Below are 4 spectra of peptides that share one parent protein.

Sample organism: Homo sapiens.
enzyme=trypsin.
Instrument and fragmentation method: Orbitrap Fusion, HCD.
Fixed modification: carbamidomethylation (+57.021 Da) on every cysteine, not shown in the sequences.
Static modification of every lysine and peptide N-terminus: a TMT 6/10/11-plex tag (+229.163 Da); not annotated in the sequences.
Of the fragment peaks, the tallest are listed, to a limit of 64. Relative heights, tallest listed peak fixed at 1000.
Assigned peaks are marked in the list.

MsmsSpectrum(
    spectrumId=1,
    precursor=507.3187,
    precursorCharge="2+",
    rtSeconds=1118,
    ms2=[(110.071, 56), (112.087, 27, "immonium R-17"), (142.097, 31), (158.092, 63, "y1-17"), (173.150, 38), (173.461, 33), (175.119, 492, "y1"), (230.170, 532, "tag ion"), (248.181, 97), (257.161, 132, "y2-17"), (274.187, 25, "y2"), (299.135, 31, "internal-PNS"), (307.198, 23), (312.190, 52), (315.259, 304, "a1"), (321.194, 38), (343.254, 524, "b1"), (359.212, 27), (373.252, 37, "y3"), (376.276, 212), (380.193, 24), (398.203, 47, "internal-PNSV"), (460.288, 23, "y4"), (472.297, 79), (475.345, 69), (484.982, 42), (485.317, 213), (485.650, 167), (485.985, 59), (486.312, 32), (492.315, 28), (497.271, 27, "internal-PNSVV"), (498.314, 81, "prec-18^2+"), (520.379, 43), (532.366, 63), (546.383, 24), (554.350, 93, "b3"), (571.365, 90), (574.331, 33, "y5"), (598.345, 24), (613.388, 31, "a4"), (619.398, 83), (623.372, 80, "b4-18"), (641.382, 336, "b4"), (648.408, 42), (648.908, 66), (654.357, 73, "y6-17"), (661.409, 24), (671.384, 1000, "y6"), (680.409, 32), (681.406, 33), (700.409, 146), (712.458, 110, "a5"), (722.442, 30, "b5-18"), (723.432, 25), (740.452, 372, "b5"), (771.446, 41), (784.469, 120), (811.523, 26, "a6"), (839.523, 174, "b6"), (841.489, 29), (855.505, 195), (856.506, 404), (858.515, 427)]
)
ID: LPNSVVR
Confidence in the match: 99%
Apparently also in the isolation window: EIVEAQSGVK, 3+, precursor 506.64. Ions: y1 376.276; b2 472.297; y2 475.345; y3 532.366; b3 571.365; y4 619.398; b4 700.409; b5 771.446

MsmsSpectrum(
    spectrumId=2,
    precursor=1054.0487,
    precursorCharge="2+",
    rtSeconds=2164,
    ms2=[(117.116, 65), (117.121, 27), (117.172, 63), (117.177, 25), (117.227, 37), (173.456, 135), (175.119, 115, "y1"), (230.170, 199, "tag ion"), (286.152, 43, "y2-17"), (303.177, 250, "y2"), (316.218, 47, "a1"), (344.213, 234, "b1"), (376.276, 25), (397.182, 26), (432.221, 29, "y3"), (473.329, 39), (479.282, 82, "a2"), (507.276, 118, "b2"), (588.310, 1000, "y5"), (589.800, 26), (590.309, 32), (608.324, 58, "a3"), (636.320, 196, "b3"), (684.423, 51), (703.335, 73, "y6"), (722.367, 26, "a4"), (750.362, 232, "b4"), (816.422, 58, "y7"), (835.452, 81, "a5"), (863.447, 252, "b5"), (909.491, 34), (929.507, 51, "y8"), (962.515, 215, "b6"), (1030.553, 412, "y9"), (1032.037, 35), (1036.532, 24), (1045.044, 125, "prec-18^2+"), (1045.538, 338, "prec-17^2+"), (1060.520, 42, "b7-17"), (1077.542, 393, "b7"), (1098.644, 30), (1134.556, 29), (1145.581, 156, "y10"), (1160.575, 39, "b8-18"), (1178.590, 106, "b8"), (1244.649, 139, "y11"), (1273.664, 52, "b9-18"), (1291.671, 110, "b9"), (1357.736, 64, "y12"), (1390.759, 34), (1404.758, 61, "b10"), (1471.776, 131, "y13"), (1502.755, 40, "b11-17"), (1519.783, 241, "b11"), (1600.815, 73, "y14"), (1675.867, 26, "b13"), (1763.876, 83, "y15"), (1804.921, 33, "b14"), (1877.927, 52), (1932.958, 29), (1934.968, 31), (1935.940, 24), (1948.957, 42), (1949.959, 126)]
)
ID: NYENLVDTLLDGVEQR
Confidence in the match: 99%

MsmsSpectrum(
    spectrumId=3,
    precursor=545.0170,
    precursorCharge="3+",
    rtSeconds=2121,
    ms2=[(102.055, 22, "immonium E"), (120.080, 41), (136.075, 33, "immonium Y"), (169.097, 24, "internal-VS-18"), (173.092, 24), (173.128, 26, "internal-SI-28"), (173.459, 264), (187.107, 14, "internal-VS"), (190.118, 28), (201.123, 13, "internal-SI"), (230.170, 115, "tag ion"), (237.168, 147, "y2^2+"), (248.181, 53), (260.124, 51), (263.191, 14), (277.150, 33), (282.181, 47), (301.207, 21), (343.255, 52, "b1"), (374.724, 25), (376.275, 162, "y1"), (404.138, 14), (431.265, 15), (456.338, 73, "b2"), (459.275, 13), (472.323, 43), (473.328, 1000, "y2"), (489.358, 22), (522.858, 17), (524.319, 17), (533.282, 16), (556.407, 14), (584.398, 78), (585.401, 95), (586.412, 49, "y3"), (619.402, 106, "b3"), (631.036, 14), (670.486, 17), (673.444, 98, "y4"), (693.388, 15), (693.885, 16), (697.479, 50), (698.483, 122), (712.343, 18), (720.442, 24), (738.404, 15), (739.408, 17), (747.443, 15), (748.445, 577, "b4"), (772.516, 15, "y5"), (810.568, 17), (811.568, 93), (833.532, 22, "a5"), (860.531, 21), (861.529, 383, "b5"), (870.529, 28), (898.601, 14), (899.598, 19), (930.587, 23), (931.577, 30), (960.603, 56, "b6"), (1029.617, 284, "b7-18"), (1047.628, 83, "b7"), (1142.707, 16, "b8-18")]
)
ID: LLYELVSIPK
Confidence in the match: 99%

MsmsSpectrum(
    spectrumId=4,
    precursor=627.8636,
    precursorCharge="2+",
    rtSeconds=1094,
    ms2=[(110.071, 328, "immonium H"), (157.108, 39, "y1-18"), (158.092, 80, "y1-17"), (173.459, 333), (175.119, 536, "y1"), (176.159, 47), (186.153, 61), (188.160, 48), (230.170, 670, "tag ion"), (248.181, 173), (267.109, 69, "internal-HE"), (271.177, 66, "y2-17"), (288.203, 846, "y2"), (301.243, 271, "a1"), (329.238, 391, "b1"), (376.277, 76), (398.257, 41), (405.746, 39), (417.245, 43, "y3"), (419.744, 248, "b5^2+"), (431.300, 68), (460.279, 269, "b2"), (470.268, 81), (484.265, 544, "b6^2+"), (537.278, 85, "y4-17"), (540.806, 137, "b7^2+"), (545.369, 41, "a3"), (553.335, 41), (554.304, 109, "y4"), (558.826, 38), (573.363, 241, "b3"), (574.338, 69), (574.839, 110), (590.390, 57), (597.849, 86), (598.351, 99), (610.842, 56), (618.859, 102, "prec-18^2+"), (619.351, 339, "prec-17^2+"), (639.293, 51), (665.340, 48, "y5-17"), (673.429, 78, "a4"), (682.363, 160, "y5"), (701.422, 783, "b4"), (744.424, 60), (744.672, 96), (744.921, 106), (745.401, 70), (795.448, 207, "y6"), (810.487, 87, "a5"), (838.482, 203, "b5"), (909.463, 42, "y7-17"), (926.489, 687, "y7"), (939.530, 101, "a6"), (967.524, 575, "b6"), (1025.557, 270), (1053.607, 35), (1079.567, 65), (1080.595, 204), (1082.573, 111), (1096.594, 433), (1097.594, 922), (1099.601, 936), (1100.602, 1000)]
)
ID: VMLQHELR
Confidence in the match: 99%

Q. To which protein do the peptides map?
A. Proteasome activator complex subunit 4 (PSME4, Q14997).